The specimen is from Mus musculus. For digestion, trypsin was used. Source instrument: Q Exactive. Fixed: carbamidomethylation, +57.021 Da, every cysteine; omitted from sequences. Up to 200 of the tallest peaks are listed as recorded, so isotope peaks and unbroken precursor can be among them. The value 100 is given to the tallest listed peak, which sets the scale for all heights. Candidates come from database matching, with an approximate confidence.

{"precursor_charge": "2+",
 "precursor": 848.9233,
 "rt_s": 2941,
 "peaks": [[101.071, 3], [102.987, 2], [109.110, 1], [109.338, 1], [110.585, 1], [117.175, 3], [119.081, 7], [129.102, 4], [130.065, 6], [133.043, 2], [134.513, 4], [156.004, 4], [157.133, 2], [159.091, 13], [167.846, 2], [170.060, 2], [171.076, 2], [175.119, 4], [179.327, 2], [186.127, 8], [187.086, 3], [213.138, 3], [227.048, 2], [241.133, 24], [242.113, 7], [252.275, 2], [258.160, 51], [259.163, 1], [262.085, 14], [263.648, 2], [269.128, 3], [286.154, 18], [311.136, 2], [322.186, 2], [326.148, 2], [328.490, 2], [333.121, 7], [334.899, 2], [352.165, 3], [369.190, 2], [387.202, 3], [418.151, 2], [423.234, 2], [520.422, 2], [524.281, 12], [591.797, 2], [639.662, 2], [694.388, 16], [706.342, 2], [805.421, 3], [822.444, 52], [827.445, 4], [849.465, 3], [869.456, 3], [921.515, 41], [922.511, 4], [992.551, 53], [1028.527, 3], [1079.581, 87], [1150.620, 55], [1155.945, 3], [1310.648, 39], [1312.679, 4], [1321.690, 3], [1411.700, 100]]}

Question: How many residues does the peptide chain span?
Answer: Length: 14 residues.

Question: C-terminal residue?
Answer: R, arginine.

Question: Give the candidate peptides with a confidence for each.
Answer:
  WVTCASAVQK(+42.01)TTFR (high)

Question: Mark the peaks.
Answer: Imm-Q at 101.071, Imm-C(cam) at 133.043, Imm-W at 159.091, y1 at 175.119, a2 at 258.160, a2 iso1 at 259.163, internal-TC at 262.085, b2 at 286.154, y2 at 322.186, internal-TCA at 333.121, b3-H2O at 369.190, b3 at 387.202, y3 at 423.234, y4 at 524.281, y5 at 694.388, y6-NH3 at 805.421, y6 at 822.444, y7 at 921.515, y7 iso1 at 922.511, y8 at 992.551, y9 at 1079.581, y10 at 1150.620, y11 at 1310.648, y12 at 1411.700

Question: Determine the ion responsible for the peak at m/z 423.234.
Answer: The signal at m/z 423.234 corresponds to y3, namely the last 3 residues (TFR), charge 1+.

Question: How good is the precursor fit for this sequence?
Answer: The error is -4.8 ppm relative to the theoretical m/z of 848.9274.

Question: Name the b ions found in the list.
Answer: b2 and b3.